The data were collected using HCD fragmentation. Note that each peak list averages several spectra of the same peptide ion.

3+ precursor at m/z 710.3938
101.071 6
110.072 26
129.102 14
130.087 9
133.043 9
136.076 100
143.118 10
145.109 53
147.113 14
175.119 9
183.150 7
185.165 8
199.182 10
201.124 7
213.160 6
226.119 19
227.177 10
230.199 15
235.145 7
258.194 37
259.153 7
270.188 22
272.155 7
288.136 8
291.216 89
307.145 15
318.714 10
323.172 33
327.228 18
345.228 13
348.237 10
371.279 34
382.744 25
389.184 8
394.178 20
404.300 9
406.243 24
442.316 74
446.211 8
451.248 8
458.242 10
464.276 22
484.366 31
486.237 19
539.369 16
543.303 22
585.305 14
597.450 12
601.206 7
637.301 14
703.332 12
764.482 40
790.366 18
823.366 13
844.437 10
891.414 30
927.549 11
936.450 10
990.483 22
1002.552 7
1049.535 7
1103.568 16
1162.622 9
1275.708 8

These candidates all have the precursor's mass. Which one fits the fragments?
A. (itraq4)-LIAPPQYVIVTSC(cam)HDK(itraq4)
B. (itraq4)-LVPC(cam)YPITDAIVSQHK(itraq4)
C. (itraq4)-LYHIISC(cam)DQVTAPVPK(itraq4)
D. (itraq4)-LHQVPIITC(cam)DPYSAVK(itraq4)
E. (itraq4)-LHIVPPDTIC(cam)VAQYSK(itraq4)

Answer: A
Matches among the b and y ions: 17 for A, 2 for B, 2 for C, 2 for D and 2 for E.

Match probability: 0.99
Fragment annotation:
ion	m/z
imm(Y)	136.076
y1	291.216
b3	442.316
whole tag	145.109
b6	764.482
b1	258.194
b2	371.279
int PPQ	323.172
y6	891.414
imm(H)	110.072
y2	406.243
y7	990.483
y3	543.303
int PPQY	486.237
int PQ	226.119
y5	790.366
y8	1103.568
b4	539.369
a1	230.199
int PPQYV	585.305
y4	703.332
b7	927.549
y13^2+	844.437
imm(C(cam))	133.043
y6^2+	446.211
int VI-28	185.165
int PQY	389.184
y3^2+	272.155
int VT	201.124
int VI	213.160
imm(Q)	101.071